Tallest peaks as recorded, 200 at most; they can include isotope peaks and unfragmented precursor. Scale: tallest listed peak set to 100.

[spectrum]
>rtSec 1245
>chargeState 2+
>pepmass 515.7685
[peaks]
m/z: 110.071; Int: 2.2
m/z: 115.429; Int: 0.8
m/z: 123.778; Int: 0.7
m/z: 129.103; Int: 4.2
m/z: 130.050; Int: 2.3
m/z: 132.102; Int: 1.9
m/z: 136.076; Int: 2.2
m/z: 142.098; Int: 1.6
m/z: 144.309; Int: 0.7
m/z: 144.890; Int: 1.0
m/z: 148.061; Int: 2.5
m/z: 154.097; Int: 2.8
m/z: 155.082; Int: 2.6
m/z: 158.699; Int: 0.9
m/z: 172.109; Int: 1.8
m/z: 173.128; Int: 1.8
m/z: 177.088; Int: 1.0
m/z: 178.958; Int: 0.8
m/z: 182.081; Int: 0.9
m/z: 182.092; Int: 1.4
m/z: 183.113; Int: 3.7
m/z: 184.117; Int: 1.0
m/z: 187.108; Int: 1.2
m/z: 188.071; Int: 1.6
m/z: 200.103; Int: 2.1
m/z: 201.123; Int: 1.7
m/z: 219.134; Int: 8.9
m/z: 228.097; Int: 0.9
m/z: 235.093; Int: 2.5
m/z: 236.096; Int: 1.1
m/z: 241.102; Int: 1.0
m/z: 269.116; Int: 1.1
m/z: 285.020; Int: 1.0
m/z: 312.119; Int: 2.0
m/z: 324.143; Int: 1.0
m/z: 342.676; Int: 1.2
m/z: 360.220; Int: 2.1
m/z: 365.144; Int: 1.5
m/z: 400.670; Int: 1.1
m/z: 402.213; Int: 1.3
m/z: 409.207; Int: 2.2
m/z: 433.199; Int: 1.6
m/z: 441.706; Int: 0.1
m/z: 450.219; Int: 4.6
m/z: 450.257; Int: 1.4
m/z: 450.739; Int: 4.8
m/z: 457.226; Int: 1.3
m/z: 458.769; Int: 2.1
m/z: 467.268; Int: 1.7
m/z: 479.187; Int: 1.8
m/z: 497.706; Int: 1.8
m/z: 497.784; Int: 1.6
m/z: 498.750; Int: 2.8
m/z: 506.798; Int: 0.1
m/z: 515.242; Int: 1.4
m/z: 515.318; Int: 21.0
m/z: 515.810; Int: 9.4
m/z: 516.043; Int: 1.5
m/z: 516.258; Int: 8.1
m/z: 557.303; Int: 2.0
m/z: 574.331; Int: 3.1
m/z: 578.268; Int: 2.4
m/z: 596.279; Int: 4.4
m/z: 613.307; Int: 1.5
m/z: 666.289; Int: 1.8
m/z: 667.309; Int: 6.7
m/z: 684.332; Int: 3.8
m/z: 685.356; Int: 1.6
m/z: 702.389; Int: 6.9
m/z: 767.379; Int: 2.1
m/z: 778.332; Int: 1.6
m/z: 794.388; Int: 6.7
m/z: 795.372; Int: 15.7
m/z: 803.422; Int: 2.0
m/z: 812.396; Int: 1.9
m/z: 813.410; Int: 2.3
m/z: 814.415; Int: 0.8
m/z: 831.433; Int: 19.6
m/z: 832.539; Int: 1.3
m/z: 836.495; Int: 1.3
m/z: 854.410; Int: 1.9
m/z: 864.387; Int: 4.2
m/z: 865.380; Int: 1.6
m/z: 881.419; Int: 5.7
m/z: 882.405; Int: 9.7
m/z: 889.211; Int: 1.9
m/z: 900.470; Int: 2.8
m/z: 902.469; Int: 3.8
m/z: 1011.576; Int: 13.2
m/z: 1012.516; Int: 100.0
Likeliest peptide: QAEQRAQSL (0.99)
PTMs: none
Chemical formula: C41H71N15O16
Matched intensity: 31%
Bond coverage: 8 of 8
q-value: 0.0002
Protein's organism: Homo sapiens
Precursor neutral mass: 1029.522 Da
Matched peaks: y1 +L = 132.10, y2 +S = 219.13, y5 +RAQ = 574.33, y6 +Q = 702.39, y7 +E = 831.43, y8 +A = 902.47, b2 +QA = 200.10, b5 +EQR = 613.31, b6(2+) +A = 342.68, b7 +Q = 812.40, b8(2+) +S = 450.22, y2-H2O = 201.12, y5-NH3 = 557.30, y6-NH3 = 685.36, b2-H2O = 182.09, b3-NH3 = 312.12, b5-NH3 = 596.28, b6-NH3 = 667.31, b7-H2O = 794.39, b7-NH3 = 795.37, b8-H2O = 881.42, b8-NH3 = 882.41, b8-NH3(2+) = 441.71, a2 = 172.11

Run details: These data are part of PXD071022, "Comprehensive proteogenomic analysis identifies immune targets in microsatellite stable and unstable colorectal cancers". Sample species: Homo sapiens. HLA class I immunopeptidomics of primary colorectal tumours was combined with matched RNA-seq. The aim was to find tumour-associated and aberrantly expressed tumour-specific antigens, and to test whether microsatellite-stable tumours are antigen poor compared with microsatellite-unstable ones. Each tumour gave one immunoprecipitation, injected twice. Experimental condition: material: primary tumor tissue (colon); clinical group: colorectal signet ring cell carcinoma; extract: HLA class I peptides (W6/32 immunoprecipitation). The peptides were not produced by a protease digestion step. Instrument | Orbitrap Ascend.